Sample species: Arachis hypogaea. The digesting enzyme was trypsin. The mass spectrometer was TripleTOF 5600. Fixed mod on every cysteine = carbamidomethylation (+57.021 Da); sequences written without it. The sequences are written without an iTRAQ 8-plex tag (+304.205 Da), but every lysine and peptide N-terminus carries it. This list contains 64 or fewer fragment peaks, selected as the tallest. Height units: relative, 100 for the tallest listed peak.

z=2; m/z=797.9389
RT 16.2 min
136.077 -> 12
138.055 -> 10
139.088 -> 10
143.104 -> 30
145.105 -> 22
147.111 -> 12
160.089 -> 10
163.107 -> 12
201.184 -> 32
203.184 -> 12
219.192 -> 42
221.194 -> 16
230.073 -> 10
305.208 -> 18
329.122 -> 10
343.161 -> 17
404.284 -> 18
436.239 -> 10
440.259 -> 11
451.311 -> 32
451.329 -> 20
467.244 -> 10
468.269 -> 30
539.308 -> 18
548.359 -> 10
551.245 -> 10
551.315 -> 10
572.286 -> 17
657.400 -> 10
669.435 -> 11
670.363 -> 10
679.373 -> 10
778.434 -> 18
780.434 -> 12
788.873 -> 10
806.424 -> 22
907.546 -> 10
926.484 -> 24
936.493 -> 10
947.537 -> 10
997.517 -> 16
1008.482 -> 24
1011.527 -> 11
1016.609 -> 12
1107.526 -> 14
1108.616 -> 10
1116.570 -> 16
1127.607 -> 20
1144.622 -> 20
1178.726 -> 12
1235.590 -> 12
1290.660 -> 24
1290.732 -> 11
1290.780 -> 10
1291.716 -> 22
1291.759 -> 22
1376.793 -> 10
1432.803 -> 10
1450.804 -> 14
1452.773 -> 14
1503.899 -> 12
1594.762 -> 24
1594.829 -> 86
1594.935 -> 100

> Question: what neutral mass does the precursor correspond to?
It is 1593.863 Da, since (m/z − 1.00728) × 2 gives that value.

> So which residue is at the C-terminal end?
K, that is, lysine.

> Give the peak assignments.
136.077 -> imm(Y); 451.311 -> y1; 468.269 -> b1; 539.308 -> b2; 669.435 -> y3; 670.363 -> b3; 926.484 -> b5; 997.517 -> b6; 1127.607 -> y7

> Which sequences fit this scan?
YAMQQAFK [0.98]

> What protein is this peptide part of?
Protein TIC 40, chloroplastic (Ahy_B01g051547, A0A445AM53), residues 139 to 146; number of other genes with the same peptide: 1.

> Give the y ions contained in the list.
y1, y3 and y7.

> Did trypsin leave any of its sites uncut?
Zero missed sites.